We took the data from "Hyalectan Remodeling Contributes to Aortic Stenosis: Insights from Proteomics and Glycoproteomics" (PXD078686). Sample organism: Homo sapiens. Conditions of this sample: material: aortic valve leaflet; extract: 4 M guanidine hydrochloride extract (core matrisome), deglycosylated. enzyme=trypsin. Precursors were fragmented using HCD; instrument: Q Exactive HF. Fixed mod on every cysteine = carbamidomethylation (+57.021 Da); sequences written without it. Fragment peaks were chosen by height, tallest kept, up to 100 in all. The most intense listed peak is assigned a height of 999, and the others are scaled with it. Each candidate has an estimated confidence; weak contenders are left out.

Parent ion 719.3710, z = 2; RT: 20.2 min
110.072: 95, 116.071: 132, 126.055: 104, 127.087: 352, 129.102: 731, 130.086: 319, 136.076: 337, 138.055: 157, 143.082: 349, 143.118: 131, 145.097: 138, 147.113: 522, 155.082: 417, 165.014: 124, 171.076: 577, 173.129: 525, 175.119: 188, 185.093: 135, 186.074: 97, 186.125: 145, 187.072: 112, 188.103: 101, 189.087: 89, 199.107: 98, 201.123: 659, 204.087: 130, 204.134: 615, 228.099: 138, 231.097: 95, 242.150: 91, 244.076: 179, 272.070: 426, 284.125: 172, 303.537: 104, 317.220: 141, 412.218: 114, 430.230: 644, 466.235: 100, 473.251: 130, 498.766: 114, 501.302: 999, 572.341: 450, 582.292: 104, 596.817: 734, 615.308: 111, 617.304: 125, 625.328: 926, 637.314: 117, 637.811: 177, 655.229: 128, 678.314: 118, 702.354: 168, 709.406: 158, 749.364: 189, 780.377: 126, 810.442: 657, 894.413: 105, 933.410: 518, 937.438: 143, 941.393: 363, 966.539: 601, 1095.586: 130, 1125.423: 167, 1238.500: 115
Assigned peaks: 110.07 imm. H, 127.09 int. GP-CO, 129.10 y1-H2O, 130.09 y1-NH3, 147.11 y1, 155.08 int. GP, 171.08 b2-H2O, 173.13 int. VT-CO, 185.09 int. PS, 186.13 y2-H2O, 187.07 int. EG, 189.09 b2, 201.12 int. VT, 204.13 y2, 228.10 b3-H2O, 284.13 int. GPE, 317.22 y3, 501.30 y5, 572.34 y6, 596.82 y12++, 625.33 y13++, 637.31 b14-H2O++, 637.81 b14-H2O++ isotope, 709.41 y7, 810.44 y8, 937.44 b10, 966.54 y10, 1095.59 y11
Shortlist: {"STGPEGVTHAPSLGK": "99%"}
Elemental formula: C61H100N18O22; Theoretical neutral mass: 1436.7260 Da; Precursor mass error: +1.0 ppm; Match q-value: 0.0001; Species: Homo sapiens; Measured neutral mass: 1436.727 Da; Order taken from the database: S1-T2, G6-V7, P11-S12